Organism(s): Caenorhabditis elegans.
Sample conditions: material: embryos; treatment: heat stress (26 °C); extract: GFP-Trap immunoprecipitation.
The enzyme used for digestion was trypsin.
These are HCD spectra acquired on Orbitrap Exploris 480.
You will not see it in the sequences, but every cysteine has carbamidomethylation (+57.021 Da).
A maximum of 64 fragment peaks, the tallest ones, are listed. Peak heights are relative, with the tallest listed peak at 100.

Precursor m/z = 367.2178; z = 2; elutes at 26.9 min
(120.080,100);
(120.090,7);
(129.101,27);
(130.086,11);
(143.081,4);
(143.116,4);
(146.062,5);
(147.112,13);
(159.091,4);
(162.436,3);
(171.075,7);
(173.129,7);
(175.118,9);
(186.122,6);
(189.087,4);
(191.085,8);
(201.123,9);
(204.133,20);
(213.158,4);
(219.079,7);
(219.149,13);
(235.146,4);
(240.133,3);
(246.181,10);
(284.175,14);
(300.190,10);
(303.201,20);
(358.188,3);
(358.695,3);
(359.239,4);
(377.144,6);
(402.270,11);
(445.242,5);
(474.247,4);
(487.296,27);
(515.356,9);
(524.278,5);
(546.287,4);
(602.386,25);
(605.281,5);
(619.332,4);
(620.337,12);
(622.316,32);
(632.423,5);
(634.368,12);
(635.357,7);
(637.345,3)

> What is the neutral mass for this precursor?
Evaluating 2 × (m/z − 1.00728) gives 732.421 Da.

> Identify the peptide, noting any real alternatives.
MSLVVGK (confident)

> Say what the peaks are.
  129.101 y(1)-H2O
  602.386 y(6)
  204.133 y(2)
  303.201 y(3)
  147.112 y(1)
  402.270 y(4)
  130.086 y(1)-NH3
  300.190 internal SLV
  515.356 y(5)
  191.085 a(2)
  219.079 b(2)
  186.122 y(2)-H2O

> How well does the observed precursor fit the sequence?
The calculated m/z equals 367.2175; accordingly, the error equals +0.9 ppm.

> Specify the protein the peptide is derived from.
Laminin subunit alpha lam-3 (lam-3, G5ECE3), residues 1914 to 1920.

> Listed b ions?
b2.

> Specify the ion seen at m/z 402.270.
m/z: 402.270 | Ion: y(4) | Description: the last 4 residues (VVGK), charge 1+